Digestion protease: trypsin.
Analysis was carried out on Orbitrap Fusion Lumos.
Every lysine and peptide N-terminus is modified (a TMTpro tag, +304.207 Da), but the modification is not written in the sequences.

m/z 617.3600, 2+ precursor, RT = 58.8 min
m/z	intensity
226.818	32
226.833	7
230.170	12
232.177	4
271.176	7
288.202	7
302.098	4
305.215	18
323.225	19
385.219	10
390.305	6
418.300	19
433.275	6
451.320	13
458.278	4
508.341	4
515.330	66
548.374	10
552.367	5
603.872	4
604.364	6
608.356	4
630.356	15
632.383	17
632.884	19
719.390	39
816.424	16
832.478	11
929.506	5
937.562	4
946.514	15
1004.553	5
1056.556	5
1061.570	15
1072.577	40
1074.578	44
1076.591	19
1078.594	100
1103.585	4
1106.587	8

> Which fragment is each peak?
288.20 y2 +IR, 515.33 y4 +IN, 630.36 y5 +N[+0.9840], 816.42 y7 +GE, 418.30 b1 +I, 604.36 b3 +GE, 719.39 b4 +N[+0.9840], 832.48 b5 +I, 946.51 b6 +N, 271.18 y2-NH3, 385.22 y3-NH3, 390.31 a1, 608.36 p-H2O 2+, 302.10 int. GEN[+0.9840], 305.22 cleaved tag

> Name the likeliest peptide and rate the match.
IGEN[+0.9840]INIR
P(correct): 99%